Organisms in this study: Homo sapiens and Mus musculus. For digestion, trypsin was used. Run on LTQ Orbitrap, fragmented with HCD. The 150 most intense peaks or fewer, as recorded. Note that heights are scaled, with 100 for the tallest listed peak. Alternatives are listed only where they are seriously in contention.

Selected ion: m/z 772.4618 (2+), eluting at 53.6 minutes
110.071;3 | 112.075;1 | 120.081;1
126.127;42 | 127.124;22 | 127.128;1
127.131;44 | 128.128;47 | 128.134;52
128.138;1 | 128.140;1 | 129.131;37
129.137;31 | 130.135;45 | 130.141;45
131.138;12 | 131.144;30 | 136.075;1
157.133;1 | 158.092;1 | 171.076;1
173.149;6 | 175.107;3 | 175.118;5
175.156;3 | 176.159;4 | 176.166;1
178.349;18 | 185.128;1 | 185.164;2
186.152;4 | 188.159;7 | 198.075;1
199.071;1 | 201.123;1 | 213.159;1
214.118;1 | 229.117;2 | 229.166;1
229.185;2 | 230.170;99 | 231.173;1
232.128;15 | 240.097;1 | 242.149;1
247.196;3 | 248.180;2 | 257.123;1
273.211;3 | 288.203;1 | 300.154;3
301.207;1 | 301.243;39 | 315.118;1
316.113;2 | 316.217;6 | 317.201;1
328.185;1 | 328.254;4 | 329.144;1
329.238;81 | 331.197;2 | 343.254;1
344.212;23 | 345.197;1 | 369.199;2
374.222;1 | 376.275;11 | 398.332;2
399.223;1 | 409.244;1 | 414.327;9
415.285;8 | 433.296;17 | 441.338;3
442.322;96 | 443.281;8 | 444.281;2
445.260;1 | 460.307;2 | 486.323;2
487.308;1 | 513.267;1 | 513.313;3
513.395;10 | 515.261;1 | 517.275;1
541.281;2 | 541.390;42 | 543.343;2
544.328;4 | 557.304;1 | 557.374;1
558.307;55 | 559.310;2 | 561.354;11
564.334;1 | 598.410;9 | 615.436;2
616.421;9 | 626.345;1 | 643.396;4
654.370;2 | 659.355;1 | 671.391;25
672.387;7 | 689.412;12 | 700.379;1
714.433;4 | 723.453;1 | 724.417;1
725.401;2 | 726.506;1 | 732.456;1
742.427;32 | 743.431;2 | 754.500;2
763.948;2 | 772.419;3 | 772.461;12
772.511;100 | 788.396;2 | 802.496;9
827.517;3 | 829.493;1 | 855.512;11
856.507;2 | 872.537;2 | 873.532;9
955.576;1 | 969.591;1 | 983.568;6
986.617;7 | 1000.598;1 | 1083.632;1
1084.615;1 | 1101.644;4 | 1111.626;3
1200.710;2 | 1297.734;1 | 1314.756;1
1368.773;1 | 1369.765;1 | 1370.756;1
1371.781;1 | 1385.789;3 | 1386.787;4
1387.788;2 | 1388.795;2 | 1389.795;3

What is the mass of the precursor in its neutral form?
1542.909 Da; that is (m/z − 1.00728) times 2.

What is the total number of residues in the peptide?
10 amino acid residues.

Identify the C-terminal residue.
That is lysine (K).

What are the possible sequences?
{"(+229.16)-NVDLAIQQGK(+229.16)": "99%"}

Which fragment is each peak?
tag ion 230.170
b3 558.307
reporter 128.134
reporter 128.128
reporter 130.141
reporter 130.135
reporter 127.131
reporter 126.127
reporter 129.131
b5 742.427
reporter 129.137
reporter 131.144
b4 671.391
b1 344.212
reporter 127.124
y2 433.296
precursor^2 772.461
y4 689.412
reporter 131.138
b6 855.512
y3 561.354
y1 376.275
y5 802.496
y6 873.532
b2 443.281
a2 415.285
y7 986.617
a1 316.217
b7 983.568
y8 1101.644
y3-17 544.328
a5 714.433
a4 643.396
b8 1111.626
a6 827.517
int DLA 300.154
b2 iso1 444.281
y9 1200.710
b4-17 654.370
y3-18 543.343
b3-17 541.281
b5 iso1 743.431
b5-17 725.401
precursor-17^2 763.948
b3 iso1 559.310
tag ion iso1 231.173
b5-18 724.417
y8-17 1084.615
int VDL 328.185
reporter 128.140
y7-17 969.591
reporter 127.128
int VDLA 399.223
a7 955.576
reporter 128.138
y8-18 1083.632

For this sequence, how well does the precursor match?
-2.9 ppm, based on a calculated m/z of 772.4640.

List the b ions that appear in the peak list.
b1, b2, b3, b4, b5, b6, b7 and b8.

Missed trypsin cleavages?
The peptide contains none.